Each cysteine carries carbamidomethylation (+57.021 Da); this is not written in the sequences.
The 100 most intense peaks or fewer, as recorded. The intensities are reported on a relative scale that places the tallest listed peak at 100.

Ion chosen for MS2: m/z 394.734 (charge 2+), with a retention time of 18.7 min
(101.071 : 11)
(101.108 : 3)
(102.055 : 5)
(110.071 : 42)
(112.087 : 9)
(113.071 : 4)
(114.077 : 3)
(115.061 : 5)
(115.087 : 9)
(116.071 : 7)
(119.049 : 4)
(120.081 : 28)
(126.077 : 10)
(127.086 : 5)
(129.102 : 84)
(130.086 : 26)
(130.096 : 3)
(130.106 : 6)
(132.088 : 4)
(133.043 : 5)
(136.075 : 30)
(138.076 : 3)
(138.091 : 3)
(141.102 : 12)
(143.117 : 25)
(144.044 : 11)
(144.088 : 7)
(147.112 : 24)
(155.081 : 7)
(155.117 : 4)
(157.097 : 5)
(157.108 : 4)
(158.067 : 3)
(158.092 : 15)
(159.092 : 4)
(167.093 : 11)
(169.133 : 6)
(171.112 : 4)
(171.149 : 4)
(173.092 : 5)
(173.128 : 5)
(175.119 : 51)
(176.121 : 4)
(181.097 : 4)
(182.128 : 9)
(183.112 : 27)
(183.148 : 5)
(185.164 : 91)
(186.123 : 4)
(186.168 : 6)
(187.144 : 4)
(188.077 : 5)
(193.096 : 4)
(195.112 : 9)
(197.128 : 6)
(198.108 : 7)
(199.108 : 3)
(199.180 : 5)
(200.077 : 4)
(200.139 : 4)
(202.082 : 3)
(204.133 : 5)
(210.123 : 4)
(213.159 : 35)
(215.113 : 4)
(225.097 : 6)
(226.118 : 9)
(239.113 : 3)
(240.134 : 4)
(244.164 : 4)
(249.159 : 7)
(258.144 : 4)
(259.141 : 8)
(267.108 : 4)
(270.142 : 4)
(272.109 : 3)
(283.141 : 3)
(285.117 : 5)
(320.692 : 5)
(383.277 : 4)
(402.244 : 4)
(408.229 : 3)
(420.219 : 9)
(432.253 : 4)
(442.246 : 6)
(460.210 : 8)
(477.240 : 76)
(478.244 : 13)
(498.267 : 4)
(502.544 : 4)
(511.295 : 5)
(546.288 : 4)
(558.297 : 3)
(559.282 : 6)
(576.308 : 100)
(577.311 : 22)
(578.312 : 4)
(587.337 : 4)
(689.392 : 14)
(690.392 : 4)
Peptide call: VLVGGSTR
Confidence in the match: very high, 99%
Molecular formula: C33H61N11O11; Calculated monoisotopic mass: 787.4552 Da; Bonds covered: 5 of 7; Neutral mass: 787.453 Da; Residues the ladder does not order: G5-T7
Peak annotations:
* 112.087 = imm R-NH3
* 157.108 = y_1-H2O
* 158.092 = y_1-NH3
* 175.119 = y_1
* 176.121 = y_1 iso1
* 185.164 = a_2
* 186.168 = a_2 iso1
* 202.082 = GGS internal
* 213.159 = b_2
* 259.141 = y_2-NH3
* 420.219 = y_4
* 460.210 = y_5-NH3
* 477.240 = y_5
* 478.244 = y_5 iso1
* 558.297 = y_6-H2O
* 559.282 = y_6-NH3
* 576.308 = y_6
* 577.311 = y_6 iso1
* 578.312 = y_6 iso2
* 689.392 = y_7
* 690.392 = y_7 iso1

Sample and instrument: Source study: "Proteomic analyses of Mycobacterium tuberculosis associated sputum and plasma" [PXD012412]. Organisms in this study: Mycobacterium tuberculosis and Homo sapiens. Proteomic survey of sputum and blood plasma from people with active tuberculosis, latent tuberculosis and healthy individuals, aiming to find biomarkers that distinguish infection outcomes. Experimental condition: extract: FASP tryptic digest. Proteins were proteolysed with trypsin. These are HCD spectra acquired on Q Exactive.